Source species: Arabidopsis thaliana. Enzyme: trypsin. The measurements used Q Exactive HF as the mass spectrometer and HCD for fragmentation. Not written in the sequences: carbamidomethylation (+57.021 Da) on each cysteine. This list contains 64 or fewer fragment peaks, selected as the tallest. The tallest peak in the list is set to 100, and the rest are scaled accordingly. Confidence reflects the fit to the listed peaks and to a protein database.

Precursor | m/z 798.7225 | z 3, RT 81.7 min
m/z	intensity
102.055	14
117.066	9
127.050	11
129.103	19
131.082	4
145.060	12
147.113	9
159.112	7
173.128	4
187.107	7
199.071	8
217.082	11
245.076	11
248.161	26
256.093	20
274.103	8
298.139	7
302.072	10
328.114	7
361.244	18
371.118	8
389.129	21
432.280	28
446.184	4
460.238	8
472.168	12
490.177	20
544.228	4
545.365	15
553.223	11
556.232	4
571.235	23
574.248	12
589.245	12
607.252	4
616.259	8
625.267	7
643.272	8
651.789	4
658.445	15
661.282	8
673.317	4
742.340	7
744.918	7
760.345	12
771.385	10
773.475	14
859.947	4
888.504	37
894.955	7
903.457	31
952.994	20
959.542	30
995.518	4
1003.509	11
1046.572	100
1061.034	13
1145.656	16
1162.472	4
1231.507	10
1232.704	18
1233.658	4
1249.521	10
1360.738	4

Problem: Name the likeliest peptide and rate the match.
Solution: GSEDTVSDDKQSVSADDLLALTK 0.99

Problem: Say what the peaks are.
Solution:
147.11  y(1)
248.16  y(2)
361.24  y(3)
432.28  y(4)
545.37  y(5)
658.45  y(6)
773.48  y(7)
888.50  y(8)
959.54  y(9)
1046.57  y(10)
1360.74  y(13)
744.92  y(14)^2+
859.95  y(16)^2+
903.46  y(17)^2+
952.99  y(18)^2+
1003.51  y(19)^2+
1061.03  y(20)^2+
145.06  b(2)
274.10  b(3)
389.13  b(4)
490.18  b(5)
589.25  b(6)
1162.47  b(11)
1249.52  b(12)
625.27  b(12)^2+
129.10  y(1)-H2O
894.96  y(17)-NH3^2+
127.05  b(2)-H2O
256.09  b(3)-H2O
371.12  b(4)-H2O
472.17  b(5)-H2O
571.24  b(6)-H2O
1231.51  b(12)-H2O
616.26  b(12)-H2O^2+
117.07  a(2)
159.11  int(VS-CO)
187.11  int(VS)
199.07  int(SE-H2O)
217.08  int(SE)
245.08  int(ED)
446.18  int(SDDK)
102.06  immonium E

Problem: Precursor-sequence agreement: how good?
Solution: Compared with the calculated m/z (798.7221), the error amounts to +0.5 ppm.

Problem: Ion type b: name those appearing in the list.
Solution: b2, b3, b4, b5, b6, b11 and b12.